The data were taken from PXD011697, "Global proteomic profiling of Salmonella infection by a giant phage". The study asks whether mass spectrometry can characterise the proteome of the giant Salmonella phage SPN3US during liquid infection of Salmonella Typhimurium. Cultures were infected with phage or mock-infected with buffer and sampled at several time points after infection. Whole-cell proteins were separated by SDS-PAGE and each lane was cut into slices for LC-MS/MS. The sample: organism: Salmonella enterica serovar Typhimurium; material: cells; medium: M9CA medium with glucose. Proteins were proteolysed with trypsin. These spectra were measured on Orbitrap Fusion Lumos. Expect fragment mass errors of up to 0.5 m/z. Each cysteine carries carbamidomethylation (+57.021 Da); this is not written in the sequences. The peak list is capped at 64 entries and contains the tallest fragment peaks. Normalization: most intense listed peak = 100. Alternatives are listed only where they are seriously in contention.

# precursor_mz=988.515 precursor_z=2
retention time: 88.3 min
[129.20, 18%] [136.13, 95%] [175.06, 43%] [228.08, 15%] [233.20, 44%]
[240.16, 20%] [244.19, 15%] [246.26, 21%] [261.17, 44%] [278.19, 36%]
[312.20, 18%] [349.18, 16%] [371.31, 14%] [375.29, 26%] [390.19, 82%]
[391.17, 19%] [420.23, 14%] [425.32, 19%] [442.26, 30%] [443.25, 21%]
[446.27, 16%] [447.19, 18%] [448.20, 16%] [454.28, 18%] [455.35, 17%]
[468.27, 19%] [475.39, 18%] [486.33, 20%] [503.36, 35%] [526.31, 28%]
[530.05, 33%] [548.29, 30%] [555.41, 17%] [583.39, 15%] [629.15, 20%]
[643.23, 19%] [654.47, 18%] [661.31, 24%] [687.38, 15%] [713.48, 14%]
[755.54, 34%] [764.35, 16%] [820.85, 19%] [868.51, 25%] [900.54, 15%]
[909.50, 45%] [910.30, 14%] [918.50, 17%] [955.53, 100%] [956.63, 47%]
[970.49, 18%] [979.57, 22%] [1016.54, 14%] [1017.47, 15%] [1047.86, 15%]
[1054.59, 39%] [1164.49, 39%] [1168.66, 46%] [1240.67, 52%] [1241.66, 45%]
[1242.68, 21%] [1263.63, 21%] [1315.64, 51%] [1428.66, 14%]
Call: GTPYEIFNVSLTQTLHR, probability 99%
PTMs: none | Molecular formula: C89H138N24O27 | Calculated monoisotopic mass: 1975.0163 Da | Intensity explained: 41% | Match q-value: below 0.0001 | Precursor neutral mass: 1975.015 Da | Residues whose order the peaks leave open: G1-T2, P3-E5
Annotated peaks: 136.13 = imm Y, 175.06 = y1, 228.08 = a3, 312.20 = y2, 425.32 = y3, 526.31 = y4, 548.29 = b5, 643.23 = b6-H2O, 654.47 = y5, 661.31 = b6, 755.54 = y6, 868.51 = y7, 909.50 = y15^2+, 955.53 = y8, 956.63 = y8 isotope, 979.57 = prec-H2O^2+, 1054.59 = y9, 1168.66 = y10, 1315.64 = y11, 1428.66 = y12